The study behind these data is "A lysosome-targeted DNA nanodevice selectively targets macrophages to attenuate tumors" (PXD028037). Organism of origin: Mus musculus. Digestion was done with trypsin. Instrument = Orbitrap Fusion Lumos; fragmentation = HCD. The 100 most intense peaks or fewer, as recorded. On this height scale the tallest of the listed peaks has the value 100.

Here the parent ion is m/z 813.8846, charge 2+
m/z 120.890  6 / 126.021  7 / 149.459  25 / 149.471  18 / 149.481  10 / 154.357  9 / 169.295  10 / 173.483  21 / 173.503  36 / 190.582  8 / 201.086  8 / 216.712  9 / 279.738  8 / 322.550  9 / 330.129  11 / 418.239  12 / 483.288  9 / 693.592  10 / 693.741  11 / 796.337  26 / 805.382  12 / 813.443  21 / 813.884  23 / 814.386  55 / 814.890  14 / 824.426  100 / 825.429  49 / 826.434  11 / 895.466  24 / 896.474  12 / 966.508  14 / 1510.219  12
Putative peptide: AEETETAAPPPDKDR (prob. 0.90)
Formula: C67H107N19O28 | Calculated monoisotopic mass: 1625.7533 Da | Matched intensity: 45% | Bonds covered: 6 of 14 | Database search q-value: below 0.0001
What each peak is:
b2	201.086
b3	330.129
y3	418.239
prec-NH3++	805.382
prec++	813.884
y7	824.426
y7 iso1	825.429
y7 iso2	826.434
y8	895.466
y8 iso1	896.474
y9	966.508